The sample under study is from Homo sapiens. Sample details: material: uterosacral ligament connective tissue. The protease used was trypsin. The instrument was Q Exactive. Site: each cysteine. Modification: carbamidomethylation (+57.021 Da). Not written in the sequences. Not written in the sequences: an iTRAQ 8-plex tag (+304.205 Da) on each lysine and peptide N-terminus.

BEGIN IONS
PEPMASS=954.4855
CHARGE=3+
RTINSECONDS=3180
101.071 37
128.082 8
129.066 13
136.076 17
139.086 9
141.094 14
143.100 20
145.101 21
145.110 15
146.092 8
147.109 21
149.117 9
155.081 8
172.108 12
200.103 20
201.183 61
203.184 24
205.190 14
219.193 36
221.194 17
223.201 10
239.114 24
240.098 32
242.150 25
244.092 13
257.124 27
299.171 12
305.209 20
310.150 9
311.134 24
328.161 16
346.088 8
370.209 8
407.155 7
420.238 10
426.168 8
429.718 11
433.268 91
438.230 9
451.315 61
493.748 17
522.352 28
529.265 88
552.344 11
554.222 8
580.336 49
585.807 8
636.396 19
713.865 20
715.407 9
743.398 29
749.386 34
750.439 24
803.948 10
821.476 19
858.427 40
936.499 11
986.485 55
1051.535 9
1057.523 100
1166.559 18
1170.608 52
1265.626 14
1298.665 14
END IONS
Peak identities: 451.32 is y1 +K, 522.35 is y2 +A, 636.40 is y3 +N, 750.44 is y4 +N, 821.48 is y5 +A, 936.50 is y6 +D, 1051.54 is y7 +D, 1166.56 is y8 +D, 1265.63 is y9 +V, 433.27 is b1 +Q, 580.34 is b2 +F, 743.40 is b3 +Y, 858.43 is b4 +D, 986.49 is b5 +Q, 1057.52 is b6 +A, 1170.61 is b7 +L, 1298.67 is b8 +Q, 552.34 is a2, 715.41 is a3, 172.11 is internal-QA-CO, 200.10 is internal-QA, 242.15 is internal-LQ, 244.09 is internal-DQ, 257.12 is internal-QQ, 299.17 is internal-QAV, 328.16 is internal-QQA, 346.09 is internal-DDD, 370.21 is internal-LQQ, 407.16 is internal-YDQ, 426.17 is internal-FYD, 554.22 is internal-FYDQ, 101.07 is immonium Q, 136.08 is immonium Y, 305.21 is tag ion
Peptide matches:
  QFYDQALQQAVVDDDANNAK (confidence 99%)
Formula: C110[13C]14H193N33[15N]2O42
Mass error: -3.7 ppm
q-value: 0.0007
Source protein: CD81 antigen (CD81, P60033)
Protein positions: 125-144
Protein's organism: Homo sapiens